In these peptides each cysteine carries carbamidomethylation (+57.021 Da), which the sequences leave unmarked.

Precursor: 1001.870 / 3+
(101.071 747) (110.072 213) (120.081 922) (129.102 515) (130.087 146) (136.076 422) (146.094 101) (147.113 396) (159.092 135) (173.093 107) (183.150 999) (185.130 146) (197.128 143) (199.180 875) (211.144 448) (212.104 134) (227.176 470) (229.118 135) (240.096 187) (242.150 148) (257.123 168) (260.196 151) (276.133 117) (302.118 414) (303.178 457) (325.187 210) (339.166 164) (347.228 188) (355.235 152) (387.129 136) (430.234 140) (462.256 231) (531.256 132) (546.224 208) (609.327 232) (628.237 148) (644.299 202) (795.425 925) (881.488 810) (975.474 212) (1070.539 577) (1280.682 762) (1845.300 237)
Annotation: 147.113 -> y1 +K, 260.196 -> y2 +L, 347.228 -> y3 +S, 462.256 -> y4 +D, 795.425 -> y7 +GYI, 1070.539 -> y9 +FQ, 1280.682 -> y11 +PI, 227.176 -> b2 +LL, 355.235 -> b3 +Q, 129.102 -> y1-H2O, 130.087 -> y1-NH3, 199.180 -> a2, 183.150 -> int PI-CO, 211.144 -> int PI, 229.118 -> int ID, 242.150 -> int LQ, 257.123 -> int QQ, 276.133 -> int FQ, 325.187 -> int PIN, 101.071 -> immonium Q, 120.081 -> immonium F, 136.076 -> immonium Y
Assignment: LLQQM(+15.99)NVGTRPINLEPIFQGYIDSLK
Confidence in the match: probable, 90%
Next best: none in contention
Formula: C135H219N35O40S | Calculated mass: 3002.5899 Da | Intensity explained: 68% | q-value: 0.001 | Species: Homo sapiens | Specificity: one end was not made by the enzyme | Order not shown by the fragments: Q4-E15, P16-I17, F18-Q19, G20-I22

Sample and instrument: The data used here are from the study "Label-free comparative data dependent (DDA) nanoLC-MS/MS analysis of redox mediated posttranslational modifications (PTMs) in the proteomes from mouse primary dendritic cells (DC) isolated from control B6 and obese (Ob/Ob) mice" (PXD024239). The sample is from Mus musculus. Protease used: trypsin. Acquired on Q Exactive HF.